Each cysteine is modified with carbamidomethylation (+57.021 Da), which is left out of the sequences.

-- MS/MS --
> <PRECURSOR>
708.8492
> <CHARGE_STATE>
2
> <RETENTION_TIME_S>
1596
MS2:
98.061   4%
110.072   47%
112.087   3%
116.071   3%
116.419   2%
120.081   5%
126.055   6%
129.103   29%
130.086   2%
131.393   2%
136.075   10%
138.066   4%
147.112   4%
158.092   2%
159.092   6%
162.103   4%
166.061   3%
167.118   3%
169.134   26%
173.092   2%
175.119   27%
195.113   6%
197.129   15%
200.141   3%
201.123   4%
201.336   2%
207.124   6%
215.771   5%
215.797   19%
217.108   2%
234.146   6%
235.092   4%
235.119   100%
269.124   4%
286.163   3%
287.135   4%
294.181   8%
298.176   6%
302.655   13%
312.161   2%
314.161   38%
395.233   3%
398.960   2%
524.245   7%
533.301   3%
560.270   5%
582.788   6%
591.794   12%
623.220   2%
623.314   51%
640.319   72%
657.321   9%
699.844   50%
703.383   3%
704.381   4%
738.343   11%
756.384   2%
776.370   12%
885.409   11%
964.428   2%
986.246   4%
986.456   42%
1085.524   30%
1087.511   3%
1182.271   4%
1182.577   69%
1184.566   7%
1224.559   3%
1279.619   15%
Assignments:
235.12,b2
640.32,y11++
1182.58,y10
623.31,y5
699.84,prec-H2O++
110.07,H immonium
986.46,y8
314.16,b3-H2O
1085.52,y9
175.12,y1
169.13,int(PV-CO)
197.13,int(PV)
1279.62,y11
591.79,y10++
776.37,b7-H2O
885.41,y7
738.34,y6
136.08,Y immonium
657.32,int(PPVTFD)
294.18,int(PPV)
524.25,y4
195.11,int(PP)
298.18,int(PVT)
207.12,a2
582.79,y10-H2O++
120.08,F immonium
560.27,int(PVTFD)
201.12,int(VT)
287.14,y2-NH3
167.12,int(PP-CO)
112.09,R-NH3 immonium
1224.56,b11-H2O
217.11,b2-H2O
158.09,y1-NH3
What it could be:
- HPPVTFDVGYER, 99%
Formula: C65H93N17O19 | Monoisotopic mass: 1415.6834 Da | Mass error: +0.3 ppm | Cleavages seen: 9 of 11 | Measured neutral mass: 1415.684 Da | Order taken from the database: G9-E11

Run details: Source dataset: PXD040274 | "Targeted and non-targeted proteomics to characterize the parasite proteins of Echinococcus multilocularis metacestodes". Organism: Echinococcus multilocularis. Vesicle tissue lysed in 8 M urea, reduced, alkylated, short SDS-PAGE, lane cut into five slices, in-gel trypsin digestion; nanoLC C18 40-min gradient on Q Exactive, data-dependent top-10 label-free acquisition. Proteolysis was carried out with trypsin. Spectra were acquired by HCD fragmentation.